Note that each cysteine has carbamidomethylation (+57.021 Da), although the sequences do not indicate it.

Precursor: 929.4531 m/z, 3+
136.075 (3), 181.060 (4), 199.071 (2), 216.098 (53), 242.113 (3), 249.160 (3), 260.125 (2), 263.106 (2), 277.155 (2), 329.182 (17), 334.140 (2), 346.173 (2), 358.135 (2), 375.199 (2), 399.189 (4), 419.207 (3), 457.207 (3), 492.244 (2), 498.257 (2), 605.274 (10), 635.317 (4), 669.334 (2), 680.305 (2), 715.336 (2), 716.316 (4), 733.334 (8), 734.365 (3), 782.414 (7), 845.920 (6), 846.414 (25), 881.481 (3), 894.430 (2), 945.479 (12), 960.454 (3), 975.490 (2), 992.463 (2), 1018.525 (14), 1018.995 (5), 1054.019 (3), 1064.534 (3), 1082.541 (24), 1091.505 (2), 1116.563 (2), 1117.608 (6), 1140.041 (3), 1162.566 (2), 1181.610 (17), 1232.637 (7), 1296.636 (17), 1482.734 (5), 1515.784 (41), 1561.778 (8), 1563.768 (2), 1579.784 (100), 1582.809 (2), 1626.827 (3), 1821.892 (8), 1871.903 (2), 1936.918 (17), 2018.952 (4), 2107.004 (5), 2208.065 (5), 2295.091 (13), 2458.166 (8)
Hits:
#1 SQIYSTAVDNQPSVDVHVLQGERPM[Oxidation]: 50%
#2 SQIYSTAVDNQPSVDVHVLQGERP[Oxidation]M: 45%
Neutral mass: 2785.337 Da
Identified fragments under the best match: 263.106 (y2), 419.207 (y3), 605.274 (y5), 733.334 (y6), 846.414 (y7), 945.479 (y8), 1082.541 (y9), 1181.610 (y10), 1296.636 (y11), 1482.734 (y13), 1579.784 (y14), 1821.892 (y16), 1936.918 (y17), 2107.004 (y19), 1054.019 (y19 2+), 2208.065 (y20), 2295.091 (y21), 2458.166 (y22), 216.098 (b2), 329.182 (b3), 492.244 (b4), 669.334 (y6-CH4SO), 782.414 (y7-CH4SO), 881.481 (y8-CH4SO), 1064.534 (y9-H2O), 1117.608 (y10-CH4SO), 1232.637 (y11-CH4SO), 1515.784 (y14-CH4SO), 1561.778 (y14-H2O), 845.920 (y15-NH3 2+), 960.454 (y17-NH3 2+), 2018.952 (y18-NH3), 199.071 (b2-NH3), 1018.995 (b19-NH3 2+), 242.113 (int STA-H2O), 249.160 (int IY-CO), 260.125 (int STA), 277.155 (int IY), 358.135 (int DNQ), 399.189 (int PSVD), 457.207 (int VDNQ), 498.257 (int PSVDV), 635.317 (int PSVDVH), 136.075 (immonium Y)

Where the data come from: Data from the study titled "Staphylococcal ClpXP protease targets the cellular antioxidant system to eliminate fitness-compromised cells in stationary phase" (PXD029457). The sample comes from Staphylococcus aureus. The digest was prepared with trypsin. Mass spectrometer: Orbitrap Fusion Lumos.